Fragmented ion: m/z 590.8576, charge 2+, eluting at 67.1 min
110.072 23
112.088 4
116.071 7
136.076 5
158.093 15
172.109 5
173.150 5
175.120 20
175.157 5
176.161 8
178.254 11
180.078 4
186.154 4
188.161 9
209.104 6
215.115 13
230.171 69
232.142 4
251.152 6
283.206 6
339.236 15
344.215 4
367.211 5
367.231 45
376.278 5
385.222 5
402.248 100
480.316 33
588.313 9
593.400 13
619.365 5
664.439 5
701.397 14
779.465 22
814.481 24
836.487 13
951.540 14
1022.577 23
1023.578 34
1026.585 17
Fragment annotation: 175.120 = y_1 +R, 232.142 = y_2 +G, 402.248 = y_4 +GL, 588.313 = y_6 +AD, 701.397 = y_7 +I, 814.481 = y_8 +L, 367.231 = b_1 +(tmt)-H, 480.316 = b_2 +L, 593.400 = b_3 +I, 664.439 = b_4 +A, 779.465 = b_5 +D, 836.487 = b_6 +G, 158.093 = y_1-NH3, 215.115 = y_2-NH3, 385.222 = y_4-NH3, 339.236 = a_1, 110.072 = imm. H, 112.088 = imm. R-NH3, 230.171 = intact tag
Interpretation: (tmt)-HLIADGLGR 99%
Calculated monoisotopic mass: 1179.6927 Da
Explained intensity: 70%
Bonds covered: 8 of 8
Neutral mass: 1179.701 Da

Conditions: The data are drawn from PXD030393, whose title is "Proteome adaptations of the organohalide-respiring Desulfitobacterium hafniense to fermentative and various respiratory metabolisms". This sample is of Desulfitobacterium hafniense DCB-2 origin. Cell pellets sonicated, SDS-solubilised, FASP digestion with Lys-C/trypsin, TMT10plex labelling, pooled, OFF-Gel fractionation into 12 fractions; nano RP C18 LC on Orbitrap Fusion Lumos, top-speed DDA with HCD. Recorded for this sample: strain: DCB-2; material: cells; extract: OFF-Gel peptide fraction; fraction: 09. The enzyme used for digestion was trypsin. Precursors were fragmented using HCD; instrument: Orbitrap Fusion Lumos.